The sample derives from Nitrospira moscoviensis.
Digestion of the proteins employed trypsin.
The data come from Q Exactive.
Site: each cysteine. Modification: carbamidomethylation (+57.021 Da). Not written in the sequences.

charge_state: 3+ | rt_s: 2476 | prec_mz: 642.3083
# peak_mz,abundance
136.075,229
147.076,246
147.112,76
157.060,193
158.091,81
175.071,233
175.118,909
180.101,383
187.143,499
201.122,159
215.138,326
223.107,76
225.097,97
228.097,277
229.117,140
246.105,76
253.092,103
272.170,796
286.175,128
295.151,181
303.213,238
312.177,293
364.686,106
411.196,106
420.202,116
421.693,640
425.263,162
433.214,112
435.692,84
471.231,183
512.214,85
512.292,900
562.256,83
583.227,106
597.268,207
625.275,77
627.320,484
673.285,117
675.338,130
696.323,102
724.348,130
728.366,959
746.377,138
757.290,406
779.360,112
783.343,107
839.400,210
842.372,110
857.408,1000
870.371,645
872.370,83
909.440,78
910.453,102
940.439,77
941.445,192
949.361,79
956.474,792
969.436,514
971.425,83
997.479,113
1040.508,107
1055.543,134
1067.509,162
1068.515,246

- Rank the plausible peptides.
  SSAVDHCLVVETDSIHR
Probability correct: 99%
Alternatives: none in contention

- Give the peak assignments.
  y1 at 175.118, y2 at 312.177, y3 at 425.263, y4 at 512.292, y5 at 627.320, y6 at 728.366, y6++ at 364.686, y7 at 857.408, y8 at 956.474, y9 at 1055.543, b2 at 175.071, b3 at 246.105, b6 at 597.268, b7 at 757.290, b8 at 870.371, b8++ at 435.692, b9 at 969.436, b10 at 1068.515, y1-NH3 at 158.091, y2-NH3 at 295.151, y7-H2O at 839.400, y7-H2O++ at 420.202, y12-H2O++ at 724.348, b2-H2O at 157.060, b3-H2O at 228.097, a2 at 147.076, a9 at 941.445, a10 at 1040.508, internal SI at 201.122, internal DH-CO at 225.097, internal VE at 229.117, internal DH at 253.092